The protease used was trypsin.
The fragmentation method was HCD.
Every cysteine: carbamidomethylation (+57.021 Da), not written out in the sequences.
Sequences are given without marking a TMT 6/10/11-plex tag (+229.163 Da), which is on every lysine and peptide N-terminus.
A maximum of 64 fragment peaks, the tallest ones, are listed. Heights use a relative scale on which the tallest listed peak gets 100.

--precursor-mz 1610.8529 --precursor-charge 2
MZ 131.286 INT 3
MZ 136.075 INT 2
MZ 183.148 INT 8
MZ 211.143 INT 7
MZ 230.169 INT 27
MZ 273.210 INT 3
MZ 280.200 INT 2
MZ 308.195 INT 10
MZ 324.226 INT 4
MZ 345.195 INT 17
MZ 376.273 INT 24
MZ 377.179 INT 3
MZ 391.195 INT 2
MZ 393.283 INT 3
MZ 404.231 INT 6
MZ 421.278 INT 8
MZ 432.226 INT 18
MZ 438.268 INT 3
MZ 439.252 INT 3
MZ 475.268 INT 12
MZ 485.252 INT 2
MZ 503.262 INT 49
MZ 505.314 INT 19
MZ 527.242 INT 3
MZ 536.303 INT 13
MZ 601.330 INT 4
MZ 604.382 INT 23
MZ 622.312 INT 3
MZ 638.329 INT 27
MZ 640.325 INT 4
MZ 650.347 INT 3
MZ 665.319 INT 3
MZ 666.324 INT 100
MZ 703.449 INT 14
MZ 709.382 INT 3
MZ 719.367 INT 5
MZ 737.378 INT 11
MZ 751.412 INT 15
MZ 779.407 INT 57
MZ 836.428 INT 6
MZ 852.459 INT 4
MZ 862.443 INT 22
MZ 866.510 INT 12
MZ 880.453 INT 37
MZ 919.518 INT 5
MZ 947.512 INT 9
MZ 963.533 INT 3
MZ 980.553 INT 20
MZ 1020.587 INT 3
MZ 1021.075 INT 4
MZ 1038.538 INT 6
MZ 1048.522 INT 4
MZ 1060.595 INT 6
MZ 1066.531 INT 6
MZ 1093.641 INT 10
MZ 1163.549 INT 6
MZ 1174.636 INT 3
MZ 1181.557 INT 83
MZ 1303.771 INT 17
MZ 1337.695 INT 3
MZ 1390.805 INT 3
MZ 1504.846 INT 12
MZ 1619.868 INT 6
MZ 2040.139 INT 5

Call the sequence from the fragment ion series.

Converting the precursor at m/z 1610.8529 (2+) to neutral mass gives 3219.691 Da.

Starting from water plus a proton (19.018), the y series reads from the C-terminus:
y1 376.273: +357.255 = K(+229.16)
y2 505.314: +129.041 = E
y3 604.382: +99.068 = V
y4 703.449: +99.067 = V
y5 866.510: +163.061 = Y
y6 980.553: +114.043 = N
y7 1093.641: +113.088 = L/I
y9 1303.771: +210.130 = a gap, perhaps L/I + P
y10 1390.805: +87.034 = S
y? 1504.846: +114.041 = perhaps N, or G + G
y? 1619.868: +115.022 = D
y? 2040.139: +420.271 = a gap, left open
Between the last y ion and the whole peptide (MH+): 1180.56 = a gap, left open

b ladder from the N-terminus, baseline proton = 1.007:
b1 345.195: +344.188 = D with the terminal +229.16
b2 432.226: +87.031 = S
b3 503.262: +71.036 = A
b4 666.324: +163.062 = Y
b5 779.407: +113.083 = L/I
b6 880.453: +101.046 = T
b7 1066.531: +186.078 = W
b8 1181.557: +115.026 = D

What the steps support is DSAYLTWD{420.271}D{114.041}S{210.130}LNYVVEK; they leave the rest open. L stands for leucine or isoleucine, which have the same mass.

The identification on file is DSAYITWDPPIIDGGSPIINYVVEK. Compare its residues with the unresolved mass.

420.271 = PPII (calculated 420.274)
114.041 = GG (calculated 114.043)
210.130 = PI (calculated 210.137)
Whole peptide: calculated 3219.711 Da, measured 3219.691.

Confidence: confident, 99%
Matched peaks: imm(Y) = 136.075, int PI-CO = 183.148, int PI = 211.143, whole tag = 230.169, int PPI = 308.195, int PII = 324.226, b1 = 345.195, y1 = 376.273, int NYV = 377.179, int INY = 391.195, a2 = 404.231, int PPII = 421.278, b2 = 432.226, int PIIN = 438.268, int PIID = 439.252, a3 = 475.268, b3-H2O = 485.252, b3 = 503.262, y2 = 505.314, int PPIID = 536.303, int PIINY = 601.330, y3 = 604.382, a4 = 638.329, b4 = 666.324, y4 = 703.449, a5 = 751.412, b5 = 779.407, a6 = 852.459, b6-H2O = 862.443, y5 = 866.510, b6 = 880.453, y6-NH3 = 963.533, y6 = 980.553, a7 = 1038.538, b7-H2O = 1048.522, b7 = 1066.531, y7 = 1093.641, b8-H2O = 1163.549, b8 = 1181.557, y9 = 1303.771, y10 = 1390.805, y12 = 1504.846, y13 = 1619.868, y17 = 2040.139